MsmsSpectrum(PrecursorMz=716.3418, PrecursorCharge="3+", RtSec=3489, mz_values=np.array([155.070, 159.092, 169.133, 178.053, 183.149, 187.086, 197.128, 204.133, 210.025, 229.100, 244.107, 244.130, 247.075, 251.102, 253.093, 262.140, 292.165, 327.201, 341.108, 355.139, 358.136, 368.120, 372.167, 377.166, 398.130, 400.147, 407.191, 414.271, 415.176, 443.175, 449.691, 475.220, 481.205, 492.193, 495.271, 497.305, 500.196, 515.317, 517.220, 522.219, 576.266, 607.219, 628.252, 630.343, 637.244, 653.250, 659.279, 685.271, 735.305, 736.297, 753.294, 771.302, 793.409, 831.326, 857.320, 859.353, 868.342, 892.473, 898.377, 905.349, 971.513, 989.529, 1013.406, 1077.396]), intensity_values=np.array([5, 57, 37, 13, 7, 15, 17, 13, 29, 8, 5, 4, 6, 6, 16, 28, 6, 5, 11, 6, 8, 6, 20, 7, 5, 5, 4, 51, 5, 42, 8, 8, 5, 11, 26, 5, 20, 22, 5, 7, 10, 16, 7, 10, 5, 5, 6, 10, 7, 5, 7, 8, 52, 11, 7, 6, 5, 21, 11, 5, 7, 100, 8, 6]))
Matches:
* C[+39.9949]IWGQGDGSTIPVYDTPIGK (70%)
* something else (30%)
Precursor neutral mass: 2146.004 Da
What each peak is:
- 989.529: y9
- 159.092: imm. W
- 793.409: y7
- 414.271: y4
- 443.175: b3
- 169.133: internal PV-CO
- 495.271: y9^2+
- 515.317: y5
- 892.473: y8
- 500.196: b4
- 372.167: internal WGQ
- 197.128: internal PV
- 204.133: y2
- 630.343: y6
- 576.266: internal PVYDT
- 685.271: b6
- 358.136: internal GQGD
- 475.220: internal PVYD
- 229.100: a2
- 971.513: y9-H2O
- 628.252: b5
- 857.320: b8
- 497.305: y5-H2O
- 415.176: a3
- 244.107: internal WG

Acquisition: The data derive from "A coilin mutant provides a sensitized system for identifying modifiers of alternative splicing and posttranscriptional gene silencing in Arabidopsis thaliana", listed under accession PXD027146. Sampled organism(s): Arabidopsis thaliana. Sample conditions: strain: Col-0; material: seedlings; time: 2 weeks old. Enzymatic digestion was performed using trypsin. Acquisition: HCD on Q Exactive.